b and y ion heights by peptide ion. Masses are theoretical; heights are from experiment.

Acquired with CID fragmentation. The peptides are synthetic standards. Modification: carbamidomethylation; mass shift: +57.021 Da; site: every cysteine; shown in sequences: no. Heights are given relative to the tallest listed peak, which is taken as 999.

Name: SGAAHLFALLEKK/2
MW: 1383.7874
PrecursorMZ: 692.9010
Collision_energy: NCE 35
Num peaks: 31
216.098 21 b3
269.143 33 b6++
275.208 93 y2
287.135 61 b4
342.677 80 b7++
351.231 96 y6++
378.195 44 b8++
404.250 46 y3
424.194 164 b5
481.308 69 y8++
491.279 56 b10++
517.334 125 y4
537.278 273 b6
549.837 314 y9++
555.801 45 b11++
585.356 168 y10++
630.419 256 y5
649.385 605 y12++
684.346 999 b7
701.456 96 y6
755.383 121 b8
848.524 349 y7
868.468 254 b9
961.608 299 y8
981.552 237 b10
1098.667 162 y9
1110.594 290 b11
1169.704 17 y10
1238.689 92 b12
1240.741 7 y11
1297.763 3 y12

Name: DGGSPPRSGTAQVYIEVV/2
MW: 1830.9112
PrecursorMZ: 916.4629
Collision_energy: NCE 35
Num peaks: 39
317.109 12 b4
346.197 24 y3
406.188 37 b9++
414.162 25 b5
459.281 44 y4
492.231 4 b11++
511.215 24 b6
556.260 15 b12++
605.794 28 b13++
622.345 51 y5
661.359 20 y12++
667.316 48 b7
687.326 204 b14++
709.886 23 y13++
721.413 57 y6
743.868 245 b15++
754.348 66 b8
758.412 314 y14++
801.928 336 y15++
808.389 982 b16++
811.369 62 b9
830.439 37 y16++
849.472 687 y7
857.923 999 b17++
858.949 603 y17++
983.454 39 b11
1021.556 11 y9
1078.578 14 y10
1111.513 92 b12
1165.610 21 y11
1210.581 214 b13
1321.711 4 y12
1373.644 114 b14
1418.764 17 y13
1486.729 146 b15
1515.817 10 y14
1615.771 12 b16
1714.839 2 b17
1716.891 3 y17

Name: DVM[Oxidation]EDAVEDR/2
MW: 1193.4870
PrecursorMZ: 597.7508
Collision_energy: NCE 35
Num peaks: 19
175.119 72 y1
215.103 93 b2
290.146 73 y2
295.151 17 y5++
362.138 99 b3
417.185 13 y7++
419.188 260 y3
490.703 999 y8++
491.181 999 b4
518.257 150 y4
540.237 135 y9++
589.294 705 y5
677.245 124 b6
704.321 207 y6
776.313 164 b7
833.364 243 y7
905.356 53 b8
980.399 201 y8
1020.383 34 b9

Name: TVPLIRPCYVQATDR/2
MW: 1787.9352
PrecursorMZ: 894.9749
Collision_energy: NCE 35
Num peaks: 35
290.146 26 y2
298.176 13 b3
389.253 2 b7++
391.194 269 y3
411.260 20 b4
462.231 36 y4
469.268 2 b8++
506.729 24 y8++
524.344 33 b5
550.800 8 b9++
555.256 53 y9++
590.289 52 y5
600.334 29 b10++
633.306 55 y10++
680.445 190 b6
689.358 128 y6
689.848 128 y11++
699.882 40 b12++
746.390 42 y12++
777.498 74 b7
794.917 432 y13++
807.919 10 b14++
844.451 76 y14++
852.421 120 y7
937.529 11 b8
1012.452 36 y8
1100.592 45 b9
1109.504 999 y9
1199.661 104 b10
1327.719 98 b11
1378.690 5 y11
1398.756 84 b12
1499.804 30 b13
1588.826 13 y13
1614.831 986 b14

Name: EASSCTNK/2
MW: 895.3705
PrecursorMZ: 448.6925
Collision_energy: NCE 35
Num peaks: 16
147.113 126 y1
201.087 83 b2
261.156 103 y2
288.119 45 b3
305.137 17 y5++
348.653 999 y6++
362.203 78 y3
375.151 54 b4
384.171 92 y7++
522.234 20 y4
535.182 12 b5
609.266 21 y5
636.229 153 b6
696.298 117 y6
750.272 520 b7
767.335 127 y7

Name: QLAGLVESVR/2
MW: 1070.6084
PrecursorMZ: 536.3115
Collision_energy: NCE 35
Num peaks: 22
175.119 50 y1
242.150 130 b2
274.187 57 y2
295.169 14 y5++
313.187 71 b3
351.711 14 y6++
361.219 233 y3
370.208 22 b4
380.222 16 y7++
415.740 146 y8++
472.282 29 y9++
483.293 85 b5
490.262 693 y4
582.361 56 b6
589.330 999 y5
702.414 117 y6
711.404 32 b7
759.436 228 y7
798.436 9 b8
830.473 347 y8
897.504 21 b9
943.557 3 y9

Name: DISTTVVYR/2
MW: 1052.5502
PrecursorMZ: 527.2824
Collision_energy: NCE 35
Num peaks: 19
175.119 20 y1
229.118 302 b2
268.663 1 y4++
316.150 61 b3
319.187 2 y5++
338.182 162 y2
369.711 3 y6++
413.227 26 y7++
417.198 18 b4
437.251 258 y3
469.769 5 y8++
518.246 99 b5
536.319 218 y4
617.314 111 b6
637.367 188 y5
716.383 81 b7
738.414 133 y6
825.446 999 y7
879.446 22 b8